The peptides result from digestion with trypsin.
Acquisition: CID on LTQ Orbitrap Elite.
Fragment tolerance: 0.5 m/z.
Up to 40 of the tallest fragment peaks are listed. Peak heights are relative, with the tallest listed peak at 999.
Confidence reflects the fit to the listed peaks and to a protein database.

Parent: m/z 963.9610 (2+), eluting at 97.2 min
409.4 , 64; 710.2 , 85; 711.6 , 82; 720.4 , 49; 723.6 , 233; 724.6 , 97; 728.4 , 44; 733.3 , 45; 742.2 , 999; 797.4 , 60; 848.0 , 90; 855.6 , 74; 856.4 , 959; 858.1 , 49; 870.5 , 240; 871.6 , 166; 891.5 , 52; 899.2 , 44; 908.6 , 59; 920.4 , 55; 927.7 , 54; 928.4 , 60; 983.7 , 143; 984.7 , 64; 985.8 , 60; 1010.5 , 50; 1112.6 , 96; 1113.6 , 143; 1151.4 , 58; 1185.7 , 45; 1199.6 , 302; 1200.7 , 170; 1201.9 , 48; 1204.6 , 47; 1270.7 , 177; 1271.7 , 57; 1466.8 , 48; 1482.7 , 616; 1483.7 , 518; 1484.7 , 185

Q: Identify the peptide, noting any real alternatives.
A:
  ESPMPDASELFTNVYVK (0.99)

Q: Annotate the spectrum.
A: 742.2 -> y13²⁺, 856.4 -> y15²⁺, 1482.7 -> y13, 1483.7 -> y13+i, 1199.6 -> y10, 870.5 -> y7, 723.6 -> y6, 1270.7 -> y11, 1200.7 -> y10+i, 871.6 -> y7+i, 983.7 -> y8, 724.6 -> y6+i, 1112.6 -> y9, 710.2 -> b7-H2O, 409.4 -> y3, 984.7 -> y8+i, 797.4 -> b8-H2O, 1271.7 -> y11+i, 1204.6 -> b11, 728.4 -> b7